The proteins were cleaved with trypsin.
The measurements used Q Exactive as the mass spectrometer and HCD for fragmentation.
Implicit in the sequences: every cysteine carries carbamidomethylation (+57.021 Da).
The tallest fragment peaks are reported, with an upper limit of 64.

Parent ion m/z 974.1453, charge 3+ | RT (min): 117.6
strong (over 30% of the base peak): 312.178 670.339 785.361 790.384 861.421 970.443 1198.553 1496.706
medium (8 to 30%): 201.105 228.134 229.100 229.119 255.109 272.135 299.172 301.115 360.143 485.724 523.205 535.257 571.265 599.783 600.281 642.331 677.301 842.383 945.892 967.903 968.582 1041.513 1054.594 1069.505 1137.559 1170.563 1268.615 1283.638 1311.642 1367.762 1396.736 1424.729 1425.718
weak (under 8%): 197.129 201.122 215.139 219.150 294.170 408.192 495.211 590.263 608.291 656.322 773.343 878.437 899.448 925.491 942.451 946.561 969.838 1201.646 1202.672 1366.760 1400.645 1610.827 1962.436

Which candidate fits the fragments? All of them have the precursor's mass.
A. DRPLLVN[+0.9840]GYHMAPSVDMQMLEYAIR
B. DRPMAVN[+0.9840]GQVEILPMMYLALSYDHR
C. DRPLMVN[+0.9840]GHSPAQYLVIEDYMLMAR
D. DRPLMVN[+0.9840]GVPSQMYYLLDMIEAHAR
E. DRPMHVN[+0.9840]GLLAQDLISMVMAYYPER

B, that is, DRPMAVN[+0.9840]GQVEILPMMYLALSYDHR. How many b and y ions does each candidate match? 1 for A, 22 for B, 2 for C, 2 for D and 1 for E.

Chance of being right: 99%
Peaks accounted for:
312.178 → y2 +HR
590.263 → y4 +YD
677.301 → y5 +S
790.384 → y6 +L
861.421 → y7 +A
1137.559 → y9 +YL
1268.615 → y10 +M
1496.706 → y12 +PM
272.135 → b2 +DR
571.265 → b5 +PMA
670.339 → b6 +V
785.361 → b7 +N[+0.9840]
842.383 → b8 +G
970.443 → b9 +Q
485.724 → b9++
1069.505 → b10 +V
535.257 → b10++
1198.553 → b11 +E
599.783 → b11++
1311.642 → b12 +I
656.322 → b12++
1424.729 → b13 +L
255.109 → b2-NH3
942.451 → a9
1041.513 → a10
1170.563 → a11
1283.638 → a12
201.105 → int(PM-CO)
201.122 → int(LS)
228.134 → int(QV)
229.100 → int(PM)
229.119 → int(VE)
301.115 → int(N[+0.9840]GQ)
360.143 → int(PMM)
523.205 → int(PMMY)
600.281 → b11++ M+1